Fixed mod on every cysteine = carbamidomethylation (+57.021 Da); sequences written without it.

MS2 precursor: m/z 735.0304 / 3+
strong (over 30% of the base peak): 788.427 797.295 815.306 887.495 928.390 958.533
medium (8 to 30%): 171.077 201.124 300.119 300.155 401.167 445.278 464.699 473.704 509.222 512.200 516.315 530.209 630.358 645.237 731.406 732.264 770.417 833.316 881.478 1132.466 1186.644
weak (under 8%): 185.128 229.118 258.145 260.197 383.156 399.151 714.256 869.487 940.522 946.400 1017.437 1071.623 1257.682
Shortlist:
1. [Delta:H(2)C(2)]-SGETEDSTIADIAVGTNAGQIK: high
Modified residues: an acetaldehyde adduct on the N-terminus
Intensity explained: 87%
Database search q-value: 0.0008
From protein: Enolase (eno, Q0KCE2)
Order not fixed by the main ion series: S1-G2, G19-Q20, I21-K22
Peaks accounted for: 788.427 is y8+; 887.495 is y9+; 958.533 is y10+; 815.306 is b8-H2O+; 928.390 is b9-H2O+; 645.237 is b6+; 731.406 is y7+; 1132.466 is b11+; 300.119 is b3+; 300.155 is int. IAD; 445.278 is y4+; 630.358 is y6+; 512.200 is b5-H2O+; 401.167 is b4+; 171.077 is b2+; 833.316 is b8+; 530.209 is b5+; 770.417 is y8-H2O+; 516.315 is y5+; 201.124 is int. DI-CO; 732.264 is b7+; 1186.644 is y12+; 1017.437 is b10+; 383.156 is b4-H2O+; 946.400 is b9+; 258.145 is int. VGT; 869.487 is y9-H2O+; 1257.682 is y13+; 714.256 is b7-H2O+; 940.522 is y10-H2O+; 260.197 is y2+; 229.118 is int. DI; 1071.623 is y11+; 185.128 is int. IA

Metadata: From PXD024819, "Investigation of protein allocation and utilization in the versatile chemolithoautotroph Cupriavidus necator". The specimen is from Cupriavidus necator H16. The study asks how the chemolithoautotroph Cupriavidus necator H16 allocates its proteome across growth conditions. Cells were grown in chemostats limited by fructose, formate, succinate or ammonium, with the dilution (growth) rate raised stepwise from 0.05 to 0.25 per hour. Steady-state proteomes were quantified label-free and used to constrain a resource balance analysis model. Conditions of this sample: strain: H16 (DSM 428); genome: GCA_000009285.2; material: whole cells; setting: chemostat steady state; medium: minimal medium, ammonium limitation (fructose carbon source); dilution rate: 0.25 per hour. Cleavage enzyme: trypsin. Acquisition details: instrument Q Exactive HF, fragmentation HCD.